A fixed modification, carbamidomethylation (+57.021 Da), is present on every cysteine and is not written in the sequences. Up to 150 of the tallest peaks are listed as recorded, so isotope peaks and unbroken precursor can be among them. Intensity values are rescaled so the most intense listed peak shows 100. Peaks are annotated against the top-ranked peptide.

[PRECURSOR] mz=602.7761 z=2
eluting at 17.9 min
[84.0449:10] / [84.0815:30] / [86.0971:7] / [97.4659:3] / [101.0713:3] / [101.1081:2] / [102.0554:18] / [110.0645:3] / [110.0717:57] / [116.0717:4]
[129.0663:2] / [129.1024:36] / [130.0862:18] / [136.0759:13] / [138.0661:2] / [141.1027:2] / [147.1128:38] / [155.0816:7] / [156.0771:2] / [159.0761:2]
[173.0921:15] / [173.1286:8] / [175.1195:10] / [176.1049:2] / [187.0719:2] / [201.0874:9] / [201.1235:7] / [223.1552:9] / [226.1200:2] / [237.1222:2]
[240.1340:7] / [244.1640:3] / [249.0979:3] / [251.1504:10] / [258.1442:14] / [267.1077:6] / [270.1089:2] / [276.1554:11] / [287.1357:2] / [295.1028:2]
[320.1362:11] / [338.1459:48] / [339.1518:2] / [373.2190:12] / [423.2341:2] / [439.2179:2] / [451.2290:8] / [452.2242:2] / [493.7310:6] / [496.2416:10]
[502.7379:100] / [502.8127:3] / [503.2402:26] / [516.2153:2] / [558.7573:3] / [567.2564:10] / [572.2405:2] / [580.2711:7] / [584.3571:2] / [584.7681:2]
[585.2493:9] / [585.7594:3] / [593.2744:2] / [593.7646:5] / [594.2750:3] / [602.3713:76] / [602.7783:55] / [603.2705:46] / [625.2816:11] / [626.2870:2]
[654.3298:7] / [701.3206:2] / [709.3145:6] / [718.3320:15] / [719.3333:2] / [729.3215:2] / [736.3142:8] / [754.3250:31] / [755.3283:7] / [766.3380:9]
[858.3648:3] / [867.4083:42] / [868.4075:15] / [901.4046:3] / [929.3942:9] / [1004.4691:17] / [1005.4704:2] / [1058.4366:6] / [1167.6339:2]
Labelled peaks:
E-H2O immonium	84.0449
K-NH3 immonium	84.0815
L/I immonium	86.0971
K immonium	101.1081
E immonium	102.0554
H immonium	110.0717
y1-H2O	129.1024
y1-NH3	130.0862
Y immonium	136.0759
y1	147.1128
EG-CO internal	159.0761
a2	173.0921
EG internal	187.0719
b2	201.0874
HI-CO internal	223.1552
EH-H2O internal	249.0979
HI internal	251.1504
y2-H2O	258.1442
EH internal	267.1077
y2	276.1554
b3-H2O	320.1362
b3	338.1459
b3 13C	339.1518
a4	423.2341
y3	439.2179
b4	451.2290
y8-H2O²⁺	493.7310
y4	496.2416
y8²⁺	502.7379
y8²⁺ 13C	503.2402
y9²⁺	567.2564
b5	580.2711
prec²⁺	602.7783
y5	625.2816
y5 13C	626.2870
b6	709.3145
y6-H2O	736.3142
y6	754.3250
y6 13C	755.3283
b7	766.3380
y7	867.4083
y7 13C	868.4075
a8	901.4046
b8	929.3942
y8	1004.4691
y8 13C	1005.4704
b9	1058.4366
Candidate: AEHIEEGYEK, probability 99%
Molecular formula: C52H77N13O20
Monoisotopic mass: 1203.5408 Da
Explained intensity: 73%
Bonds covered: 9 of 9
Precursor neutral mass: 1203.538 Da
Order taken from the database: none

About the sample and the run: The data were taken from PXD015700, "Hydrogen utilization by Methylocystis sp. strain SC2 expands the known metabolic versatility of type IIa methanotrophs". The sample was obtained from Methylocystis hydrogenophila. Cell pellets lysed by sonication in 2% sodium deoxycholate with TCEP at 95 °C, alkylated with iodoacetamide, digested with LysC and trypsin, SDC removed with TFA, C18 desalted; label-free LC-MS/MS on Q Exactive. The sample was digested using trypsin. Measurements were performed with Q Exactive as the instrument.